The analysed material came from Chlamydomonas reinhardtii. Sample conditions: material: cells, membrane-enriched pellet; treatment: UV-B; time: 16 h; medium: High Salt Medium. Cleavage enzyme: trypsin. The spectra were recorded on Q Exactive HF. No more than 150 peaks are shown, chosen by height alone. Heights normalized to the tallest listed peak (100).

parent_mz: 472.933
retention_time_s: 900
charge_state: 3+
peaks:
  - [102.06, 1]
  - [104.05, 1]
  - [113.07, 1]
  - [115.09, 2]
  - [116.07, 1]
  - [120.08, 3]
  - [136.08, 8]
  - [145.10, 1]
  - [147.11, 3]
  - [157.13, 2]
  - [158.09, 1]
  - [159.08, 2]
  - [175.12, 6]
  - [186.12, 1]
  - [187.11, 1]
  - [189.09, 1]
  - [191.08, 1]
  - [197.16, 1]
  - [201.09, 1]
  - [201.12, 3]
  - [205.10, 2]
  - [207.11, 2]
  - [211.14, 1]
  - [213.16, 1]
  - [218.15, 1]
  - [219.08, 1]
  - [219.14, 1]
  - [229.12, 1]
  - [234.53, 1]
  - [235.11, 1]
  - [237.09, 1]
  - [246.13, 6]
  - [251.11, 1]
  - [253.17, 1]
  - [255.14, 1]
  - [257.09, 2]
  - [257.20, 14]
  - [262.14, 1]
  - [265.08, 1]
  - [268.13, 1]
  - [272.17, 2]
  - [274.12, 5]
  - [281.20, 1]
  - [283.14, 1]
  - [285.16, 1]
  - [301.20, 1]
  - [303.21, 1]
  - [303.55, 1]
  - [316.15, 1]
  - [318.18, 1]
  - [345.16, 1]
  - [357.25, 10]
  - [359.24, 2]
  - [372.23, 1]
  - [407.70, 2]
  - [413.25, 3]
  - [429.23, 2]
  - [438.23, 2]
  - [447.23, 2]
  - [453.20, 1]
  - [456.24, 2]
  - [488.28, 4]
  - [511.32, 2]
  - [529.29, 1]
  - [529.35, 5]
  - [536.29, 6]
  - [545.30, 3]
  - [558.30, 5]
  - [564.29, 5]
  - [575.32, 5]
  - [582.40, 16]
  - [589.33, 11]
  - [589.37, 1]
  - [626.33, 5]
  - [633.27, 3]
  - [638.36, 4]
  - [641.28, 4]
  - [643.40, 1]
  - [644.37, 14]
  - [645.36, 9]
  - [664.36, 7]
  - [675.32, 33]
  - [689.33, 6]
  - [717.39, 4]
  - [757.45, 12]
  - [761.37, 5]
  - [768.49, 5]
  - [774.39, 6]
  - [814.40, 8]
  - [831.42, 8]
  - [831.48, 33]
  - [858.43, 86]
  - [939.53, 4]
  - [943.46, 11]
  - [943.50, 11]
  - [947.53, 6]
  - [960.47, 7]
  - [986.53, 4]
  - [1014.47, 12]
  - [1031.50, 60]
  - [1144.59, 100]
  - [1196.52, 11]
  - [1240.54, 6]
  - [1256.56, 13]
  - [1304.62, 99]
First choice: LGFIKPSEQQAAK (confidence 0.99)
Modifications: none; Chemical formula: C64H105N17O19; Calculated monoisotopic mass: 1415.7773 Da; Backbone bonds with an ion: 8 of 12; From protein: Uncharacterized protein (CHLRE_09g395880v5, A0A2K3DEJ5); Position in protein: 553-565; Species: Chlamydomonas reinhardtii; Measured neutral mass: 1415.777 Da
Explained peaks: y_1 at 147.11; y_2 at 218.15; y_3 2+ at 145.10; y_5 at 545.30; y_8 at 858.43; y_9 at 986.53; b_3 at 318.18; b_7 2+ at 372.23; y_2-NH3 at 201.12; b_4-H2O at 413.25; Imm-E at 102.06; Imm-F at 120.08